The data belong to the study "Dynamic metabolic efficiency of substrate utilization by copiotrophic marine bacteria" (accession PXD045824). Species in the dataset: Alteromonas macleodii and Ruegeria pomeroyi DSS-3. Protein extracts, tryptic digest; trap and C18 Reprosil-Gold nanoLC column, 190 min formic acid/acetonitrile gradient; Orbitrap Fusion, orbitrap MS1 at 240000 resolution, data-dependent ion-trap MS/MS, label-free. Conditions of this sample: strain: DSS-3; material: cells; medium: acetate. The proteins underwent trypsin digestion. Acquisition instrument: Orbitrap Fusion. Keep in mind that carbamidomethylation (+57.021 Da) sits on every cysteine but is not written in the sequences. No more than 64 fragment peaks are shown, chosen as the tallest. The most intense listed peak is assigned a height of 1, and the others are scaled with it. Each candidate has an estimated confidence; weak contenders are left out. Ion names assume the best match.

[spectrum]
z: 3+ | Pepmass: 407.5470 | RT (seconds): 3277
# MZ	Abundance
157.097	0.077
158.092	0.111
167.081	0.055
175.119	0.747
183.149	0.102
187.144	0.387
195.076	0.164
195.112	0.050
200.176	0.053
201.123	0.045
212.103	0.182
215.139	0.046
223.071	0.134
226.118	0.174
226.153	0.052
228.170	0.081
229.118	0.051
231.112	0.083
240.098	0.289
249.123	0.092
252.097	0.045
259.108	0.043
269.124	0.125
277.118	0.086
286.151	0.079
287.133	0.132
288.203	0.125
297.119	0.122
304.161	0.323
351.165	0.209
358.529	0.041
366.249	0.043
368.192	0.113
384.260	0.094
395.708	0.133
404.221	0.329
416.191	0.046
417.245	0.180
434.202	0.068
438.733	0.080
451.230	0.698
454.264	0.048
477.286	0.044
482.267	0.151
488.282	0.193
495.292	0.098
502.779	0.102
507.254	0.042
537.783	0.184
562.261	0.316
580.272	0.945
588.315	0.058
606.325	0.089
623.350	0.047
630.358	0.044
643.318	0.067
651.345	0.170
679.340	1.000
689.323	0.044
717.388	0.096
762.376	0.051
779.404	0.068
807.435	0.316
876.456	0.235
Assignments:
| m/z | ion |
|---|---|
| 175.119 | y1+ +R |
| 304.161 | y2+ +E |
| 451.230 | y3+ +F |
| 226.118 | y3++ |
| 580.272 | y4+ +E |
| 679.340 | y5+ +V |
| 807.435 | y6+ +K |
| 404.221 | y6++ |
| 482.267 | y8++ +GV |
| 158.092 | y1-NH3+ |
| 286.151 | y2-H2O+ |
| 434.202 | y3-NH3+ |
| 562.261 | y4-H2O+ |
| 395.708 | y6-NH3++ |
| 537.783 | y9-NH3++ |
| 240.098 | b2-H2O+ |
| 297.119 | b3-H2O+ |
| 623.350 | b6-H2O+ |
| 287.133 | a3+ |
| 157.097 | GV internal |
| 200.176 | VK-CO internal |
| 201.123 | VE-CO internal |
| 228.170 | VK internal |
| 229.118 | VE internal |
| 249.123 | EF-CO internal |
| 259.108 | EF-H2O internal |
| 277.118 | EF internal |
| 384.260 | GVKV internal |
Best candidate: EQGVKVEFER (near certain, 99%)
Formula: C53H85N15O18
Calculated mass: 1219.6197 Da
Precursor mass error: -0.4 ppm
Backbone bonds with an ion: 7 of 9
From protein: Oligopeptide/dipeptide ABC transporter, periplasmic substrate-binding protein (SPO3774, Q5LLZ1)
Protein positions: 200-209
Species: Ruegeria pomeroyi
Neutral mass: 1219.619 Da
Residues the ladder does not order: E1-Q2, G3-V4
Probable co-eluting peptide: TIKPQYALER (3+, m/z 406.90): b2+ 215.139, y3+ 417.245, y4+ 488.282, y5+ 651.345, y6+ 779.404, y7+ 876.456